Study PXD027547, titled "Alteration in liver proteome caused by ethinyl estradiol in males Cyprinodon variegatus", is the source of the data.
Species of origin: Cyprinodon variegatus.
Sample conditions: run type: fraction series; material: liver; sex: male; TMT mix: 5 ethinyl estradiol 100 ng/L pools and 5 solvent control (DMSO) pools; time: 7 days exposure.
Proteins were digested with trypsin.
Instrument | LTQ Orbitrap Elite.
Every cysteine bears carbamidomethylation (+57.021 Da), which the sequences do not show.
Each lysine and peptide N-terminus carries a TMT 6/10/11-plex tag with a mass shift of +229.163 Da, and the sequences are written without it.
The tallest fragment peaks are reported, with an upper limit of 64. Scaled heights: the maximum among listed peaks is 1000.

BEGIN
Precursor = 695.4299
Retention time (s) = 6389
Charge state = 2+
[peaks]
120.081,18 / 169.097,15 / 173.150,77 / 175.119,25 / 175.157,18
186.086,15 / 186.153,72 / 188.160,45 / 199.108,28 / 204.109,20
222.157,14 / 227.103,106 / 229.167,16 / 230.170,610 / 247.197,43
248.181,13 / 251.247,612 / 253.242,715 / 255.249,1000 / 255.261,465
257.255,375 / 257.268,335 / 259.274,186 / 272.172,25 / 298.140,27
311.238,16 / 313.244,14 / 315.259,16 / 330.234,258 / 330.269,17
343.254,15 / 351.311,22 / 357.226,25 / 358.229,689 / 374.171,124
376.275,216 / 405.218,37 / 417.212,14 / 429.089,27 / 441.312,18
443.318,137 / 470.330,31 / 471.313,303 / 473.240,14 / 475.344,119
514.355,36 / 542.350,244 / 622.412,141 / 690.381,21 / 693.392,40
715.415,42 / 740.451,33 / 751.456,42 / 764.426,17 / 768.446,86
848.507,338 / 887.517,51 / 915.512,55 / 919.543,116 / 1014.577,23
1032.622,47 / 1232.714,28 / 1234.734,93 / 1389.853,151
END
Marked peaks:
376.275 → y1+
475.344 → y2+
622.412 → y3+
751.456 → y4+
848.507 → y5+
919.543 → y6+
1032.622 → y7+
358.229 → b1+
471.313 → b2+
542.350 → b3+
768.446 → b5+
915.512 → b6+
1014.577 → b7+
330.234 → a1+
443.318 → a2+
514.355 → a3+
740.451 → a5+
887.517 → a6+
1389.853 → p+
298.140 → internal APE
374.171 → internal PEF
473.240 → internal PEFV
120.081 → F immonium
230.170 → cleaved tag
Interpretation: QIAPEFVK
Chance of being right: 99%
Mods: only the fixed ones
Calculated monoisotopic mass: 1388.8433 Da
Precursor mass error: +1.4 ppm
Matched intensity: 45%
Cleavages seen: 7 of 7
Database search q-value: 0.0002